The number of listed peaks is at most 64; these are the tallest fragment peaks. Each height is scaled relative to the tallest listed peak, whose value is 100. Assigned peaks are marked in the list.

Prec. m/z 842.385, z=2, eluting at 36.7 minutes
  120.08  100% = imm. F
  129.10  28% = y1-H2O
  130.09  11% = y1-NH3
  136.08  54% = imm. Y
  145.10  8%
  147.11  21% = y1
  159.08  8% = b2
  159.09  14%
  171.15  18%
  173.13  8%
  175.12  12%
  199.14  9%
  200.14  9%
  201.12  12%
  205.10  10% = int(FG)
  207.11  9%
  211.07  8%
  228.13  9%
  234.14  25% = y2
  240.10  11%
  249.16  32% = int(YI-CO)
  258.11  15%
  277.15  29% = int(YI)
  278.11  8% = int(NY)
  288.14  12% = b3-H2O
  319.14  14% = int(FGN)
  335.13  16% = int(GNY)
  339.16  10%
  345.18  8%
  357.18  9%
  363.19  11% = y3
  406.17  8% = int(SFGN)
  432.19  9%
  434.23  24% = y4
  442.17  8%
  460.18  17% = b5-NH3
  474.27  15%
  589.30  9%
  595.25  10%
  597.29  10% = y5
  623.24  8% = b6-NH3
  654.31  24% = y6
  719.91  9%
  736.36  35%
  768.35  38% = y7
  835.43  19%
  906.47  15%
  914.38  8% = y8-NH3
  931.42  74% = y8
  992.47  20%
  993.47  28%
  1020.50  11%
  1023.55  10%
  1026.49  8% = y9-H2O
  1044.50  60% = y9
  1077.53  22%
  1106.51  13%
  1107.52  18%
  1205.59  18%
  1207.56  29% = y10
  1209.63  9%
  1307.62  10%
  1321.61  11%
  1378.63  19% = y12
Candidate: ASFGNYIYNGYAESK
Certainty: 0.50
Alternative assignments: ASFGNYLYNGYAESK, probability 0.50

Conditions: Digest: trypsin. Acquisition: HCD on Q Exactive HF.